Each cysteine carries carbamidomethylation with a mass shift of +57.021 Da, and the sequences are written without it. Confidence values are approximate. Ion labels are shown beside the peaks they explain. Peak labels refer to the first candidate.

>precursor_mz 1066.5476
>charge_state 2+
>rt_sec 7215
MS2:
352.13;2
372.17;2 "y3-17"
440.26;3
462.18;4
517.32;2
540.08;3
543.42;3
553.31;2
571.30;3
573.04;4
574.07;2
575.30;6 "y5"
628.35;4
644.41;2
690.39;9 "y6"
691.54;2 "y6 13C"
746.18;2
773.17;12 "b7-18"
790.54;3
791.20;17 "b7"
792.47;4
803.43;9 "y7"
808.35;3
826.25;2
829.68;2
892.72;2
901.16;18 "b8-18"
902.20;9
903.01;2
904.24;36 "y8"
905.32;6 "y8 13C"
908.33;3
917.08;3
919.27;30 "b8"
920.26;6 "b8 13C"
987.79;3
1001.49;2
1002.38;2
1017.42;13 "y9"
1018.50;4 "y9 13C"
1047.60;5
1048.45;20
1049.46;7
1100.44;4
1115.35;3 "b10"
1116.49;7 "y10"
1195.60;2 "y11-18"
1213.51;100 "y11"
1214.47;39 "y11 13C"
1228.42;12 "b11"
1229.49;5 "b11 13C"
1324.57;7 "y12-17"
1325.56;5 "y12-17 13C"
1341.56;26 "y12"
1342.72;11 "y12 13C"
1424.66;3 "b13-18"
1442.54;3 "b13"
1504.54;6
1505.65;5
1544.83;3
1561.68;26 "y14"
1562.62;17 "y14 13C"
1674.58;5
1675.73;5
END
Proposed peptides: {"AQEELGYQPVITLDEGIEK": 0.99}
Mods: none; Formula: C94H150N22O34; Calculated mass: 2131.0685 Da; Precursor error: +5.7 ppm; Bonds covered: 9 of 18; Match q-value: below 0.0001

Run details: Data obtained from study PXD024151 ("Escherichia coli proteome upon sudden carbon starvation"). The sample was obtained from Escherichia coli. Sample conditions: material: cells. Proteins were subjected to digestion with trypsin. Mass spectrometer LTQ Orbitrap Elite, fragmentation CID. MS2 resolution: low (0.5 m/z tolerance).